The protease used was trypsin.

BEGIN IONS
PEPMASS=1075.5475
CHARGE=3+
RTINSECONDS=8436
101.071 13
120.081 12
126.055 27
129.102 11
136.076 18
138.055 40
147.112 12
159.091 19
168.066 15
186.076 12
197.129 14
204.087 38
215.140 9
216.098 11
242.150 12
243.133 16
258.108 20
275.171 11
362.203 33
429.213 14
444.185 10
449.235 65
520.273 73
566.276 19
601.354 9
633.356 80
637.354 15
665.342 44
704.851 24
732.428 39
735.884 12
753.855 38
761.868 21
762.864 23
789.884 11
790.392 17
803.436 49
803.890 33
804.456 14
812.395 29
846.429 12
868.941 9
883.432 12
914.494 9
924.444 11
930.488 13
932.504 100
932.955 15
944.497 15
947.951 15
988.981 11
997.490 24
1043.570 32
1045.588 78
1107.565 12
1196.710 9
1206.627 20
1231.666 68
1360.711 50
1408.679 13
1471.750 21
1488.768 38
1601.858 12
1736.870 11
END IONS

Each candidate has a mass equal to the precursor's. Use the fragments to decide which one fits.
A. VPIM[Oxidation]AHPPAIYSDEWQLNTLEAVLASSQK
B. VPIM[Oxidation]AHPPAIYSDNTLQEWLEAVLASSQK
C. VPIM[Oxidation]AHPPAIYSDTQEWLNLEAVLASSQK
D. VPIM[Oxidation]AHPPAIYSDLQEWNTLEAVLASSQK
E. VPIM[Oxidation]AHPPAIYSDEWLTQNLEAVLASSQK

B, i.e. VPIM[Oxidation]AHPPAIYSDNTLQEWLEAVLASSQK. b and y ions matched: 16 for A, 25 for B, 16 for C, 16 for D and 16 for E.

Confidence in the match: secure, 99%
Peak annotations: 101.071 (imm. Q); 129.102 (y1-H2O); 136.076 (imm. Y); 147.112 (y1); 159.091 (imm. W); 197.129 (b2); 215.140 (internal-TL); 216.098 (internal-NT); 242.150 (internal-LQ); 243.133 (internal-LE); 258.108 (internal-QE); 275.171 (y2); 362.203 (y3); 429.213 (internal-EWL); 444.185 (internal-QEW); 449.235 (y4); 520.273 (y5); 566.276 (internal-PIM[Oxidation]AH); 633.356 (y6); 665.342 (b6); 704.851 (b13²⁺); 732.428 (y7); 735.884 (y13-H2O²⁺); 761.868 (b14²⁺); 803.890 (b15-NH3²⁺); 812.395 (b15²⁺); 868.941 (b16²⁺); 914.494 (y9-H2O); 924.444 (b17-NH3²⁺); 930.488 (b9); 932.504 (y9); 988.981 (b18-NH3²⁺); 997.490 (b18²⁺); 1043.570 (b10); 1045.588 (y10); 1206.627 (b11); 1231.666 (y11); 1360.711 (y12); 1408.679 (b13); 1471.750 (y13-NH3); 1488.768 (y13); 1601.858 (y14); 1736.870 (b16)